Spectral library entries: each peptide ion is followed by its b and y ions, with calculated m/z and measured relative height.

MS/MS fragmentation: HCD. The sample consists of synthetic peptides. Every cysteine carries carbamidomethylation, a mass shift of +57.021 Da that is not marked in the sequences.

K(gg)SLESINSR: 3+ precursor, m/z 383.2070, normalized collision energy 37
175.12;290 [y1] 262.15;200 [y2] 330.18;110 [b2]
376.19;1000 [y3] 443.26;160 [b3] 489.28;210 [y4]
572.30;40 [b4] 576.31;540 [y5] 659.34;40 [b5]
705.35;190 [y6] 818.44;10 [y7] 905.47;20 [y8]

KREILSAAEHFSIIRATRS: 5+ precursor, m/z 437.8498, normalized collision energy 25
320.71;54 [b5 2+] 350.87;27 [y9 3+] 379.21;81 [b10 3+]
396.56;81 [y10 3+] 452.27;216 [y8 2+] 463.25;108 [y12 3+]
486.93;243 [y13 3+] 499.79;54 [b9 2+] 515.94;1000 [y14 3+]
525.81;297 [y9 2+] 527.33;54 [b4] 553.64;135 [y15 3+]
568.31;81 [b10 2+] 594.34;81 [y10 2+] 694.38;54 [y12 2+]

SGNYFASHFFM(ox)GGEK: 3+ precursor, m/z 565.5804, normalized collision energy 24
145.06;240 [b2] 147.11;20 [y1] 259.10;220 [b3]
390.20;20 [y4] 422.17;80 [b4] 484.72;80 [y8 2+]
506.22;60 [b9 2+] 528.23;160 [y9 2+] 537.23;30 [y5]
563.75;540 [y10 2+] 569.24;20 [b5] 637.29;1000 [y11 2+]
684.30;50 [y6] 718.82;680 [y12 2+] 775.84;430 [y13 2+]
804.35;240 [y14 2+] 831.37;70 [y7] 968.43;20 [y8]
1055.46;20 [y9] 1126.50;20 [y10]

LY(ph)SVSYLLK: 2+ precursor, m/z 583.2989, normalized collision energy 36
147.11;730 [y1] 260.20;680 [y2] 357.12;1000 [b2]
373.28;400 [y3] 444.15;410 [b3] 536.34;240 [y4]
543.22;120 [b4] 623.38;480 [y5] 630.25;100 [b5]
722.44;140 [y6] 793.32;120 [b6] 809.48;730 [y7]
906.40;40 [b7] 1052.51;550 [y8]

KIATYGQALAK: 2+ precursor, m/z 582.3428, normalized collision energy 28
147.11;122 [y1] 218.15;183 [y2] 242.19;171 [b2]
313.22;85 [b3] 331.23;73 [y3] 402.27;73 [y4]
414.27;37 [b4] 417.23;37 [b8 2+] 509.29;12 [b10 2+]
530.33;24 [y5] 577.33;37 [b5] 587.35;220 [y6]
750.41;195 [y7] 762.41;37 [b7] 833.45;110 [b8]
851.46;281 [y8] 922.50;1000 [y9] 946.54;85 [b9]
1017.57;85 [b10] 1035.58;329 [y10]

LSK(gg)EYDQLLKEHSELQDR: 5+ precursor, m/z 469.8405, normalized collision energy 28
175.12;340 [y1] 201.12;230 [b2] 266.15;60 [y4 2+]
286.66;50 [b4 2+] 290.15;180 [y2] 374.19;80 [y6 2+]
418.20;440 [y3] 418.89;60 [y10 3+] 442.71;120 [y7 2+]
456.58;100 [y11 3+] 487.92;90 [b11 3+] 499.27;200 [y12 3+]
507.24;160 [y8 2+] 531.29;690 [y4] 537.61;470 [y13 3+]
571.28;640 [y9 2+] 572.30;230 [b4] 591.96;740 [y14 3+]
627.83;1000 [y10 2+] 634.98;650 [y15 3+] 660.33;300 [y5]
684.37;640 [y11 2+] 724.36;80 [b17 3+] 747.36;480 [y6]
805.91;360 [y13 2+] 884.42;150 [y7] 887.44;150 [y14 2+]
951.96;150 [y15 2+] 978.45;50 [b7] 1013.46;140 [y8]

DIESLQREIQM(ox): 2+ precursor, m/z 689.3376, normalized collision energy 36
166.05;1000 [y1] 229.12;950 [b2] 294.11;360 [y2]
358.16;310 [b3] 407.20;50 [y3] 421.72;20 [b7 2+]
445.19;150 [b4] 467.24;20 [y7 2+] 486.24;20 [b8 2+]
558.28;10 [b5] 692.34;240 [y5] 820.40;340 [y6]
842.44;110 [b7] 933.48;140 [y7] 971.48;310 [b8]
1020.51;300 [y8] 1084.56;250 [b9] 1149.56;180 [y9]
1212.62;150 [b10]

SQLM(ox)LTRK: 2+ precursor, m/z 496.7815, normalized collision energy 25
147.11;310 [y1] 216.10;1000 [b2] 303.21;70 [y2]
329.18;250 [b3] 389.24;520 [y6 2+] 404.26;160 [y3]
423.73;130 [b7 2+] 453.27;150 [y7 2+] 476.22;80 [b4]
517.35;270 [y4] 589.30;20 [b5] 664.38;460 [y5]
690.35;20 [b6] 777.47;860 [y6] 846.45;120 [b7]

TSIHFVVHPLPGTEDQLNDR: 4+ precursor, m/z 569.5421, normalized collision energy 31
175.12;260 [y1] 189.09;40 [b2] 259.14;40 [y4 2+]
290.15;120 [y2] 323.17;20 [y5 2+] 380.68;20 [y6 2+]
404.19;1000 [y3] 410.23;10 [b11 3+] 439.23;120 [b4]
461.25;180 [b8 2+] 509.78;100 [b9 2+] 517.27;820 [y4]
544.28;10 [b15 3+] 566.32;440 [b10 2+] 572.77;10 [y10 2+]
586.30;90 [b5] 614.85;20 [b11 2+] 629.31;90 [y11 2+]
643.36;260 [b12 2+] 645.33;220 [y5] 685.37;470 [b6]
693.88;130 [b13 2+] 758.40;190 [b14 2+] 760.36;260 [y6]
784.44;170 [b7] 815.91;140 [b15 2+] 879.94;80 [b16 2+]
889.40;20 [y7] 921.49;210 [b8] 1018.55;30 [b9]
1131.63;230 [b10]

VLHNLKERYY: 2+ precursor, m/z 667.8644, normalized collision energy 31
182.08;10 [y1] 213.16;20 [b2] 345.14;20 [y2]
350.22;230 [b3] 464.26;80 [b4] 493.26;60 [y7 2+]
495.80;60 [b8 2+] 501.25;70 [y3] 561.79;1000 [y8 2+]
577.35;80 [b5] 618.33;200 [y9 2+] 630.29;100 [y4]
758.38;170 [y5] 871.47;200 [y6] 985.51;420 [y7]
1122.57;130 [y8]

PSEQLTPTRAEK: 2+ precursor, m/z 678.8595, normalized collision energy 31
147.11;50 [y1] 185.09;180 [b2] 314.13;190 [b3]
442.19;360 [b4] 522.30;40 [y9 2+] 555.28;230 [b5]
586.82;110 [y10 2+] 605.81;90 [b11 2+] 630.33;160 [y11 2+]
656.33;110 [b6] 701.39;1000 [y6] 802.44;710 [y7]
915.53;570 [y8] 1043.58;280 [y9] 1172.63;190 [y10]
1210.61;100 [b11] 1259.66;270 [y11]

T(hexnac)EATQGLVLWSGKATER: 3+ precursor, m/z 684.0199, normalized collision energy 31
175.12;70 [y1] 467.74;130 [y8 2+] 476.25;130 [y4]
573.82;150 [y10 2+] 630.36;50 [y11 2+] 658.87;590 [y12 2+]
661.36;220 [y6] 722.90;280 [y13 2+] 748.39;430 [y7]
773.42;440 [y14 2+] 808.94;1000 [y15 2+] 873.46;50 [y16 2+]
873.95;80 [b15 2+] 934.47;470 [y8] 1047.56;510 [y9]
1146.63;400 [y10] 1259.71;50 [y11] 1316.73;320 [y12]
1444.79;130 [y13] 1616.88;60 [y15]

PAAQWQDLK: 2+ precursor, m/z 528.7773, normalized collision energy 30
147.11;270 [y1] 169.10;720 [b2] 240.13;300 [b3]
260.20;630 [y2] 368.19;260 [b4] 375.22;160 [y3]
503.28;140 [y4] 554.27;110 [b5] 682.33;60 [b6]
689.36;410 [y5] 797.36;440 [b7] 817.42;260 [y6]
888.46;1000 [y7] 910.44;50 [b8] 959.49;750 [y8]

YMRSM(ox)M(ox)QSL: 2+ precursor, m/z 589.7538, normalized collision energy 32
132.10;495 [y1] 219.13;866 [y2] 295.11;134 [b2]
343.14;423 [b5 2+] 347.19;62 [y3] 416.66;546 [b6 2+]
451.21;608 [b3] 480.69;268 [b7 2+] 494.23;82 [y4]
524.21;227 [b8 2+] 538.24;175 [b4] 685.28;1000 [b5]
832.32;876 [b6] 884.40;299 [y7] 960.37;526 [b7]
1015.44;82 [y8] 1047.41;247 [b8]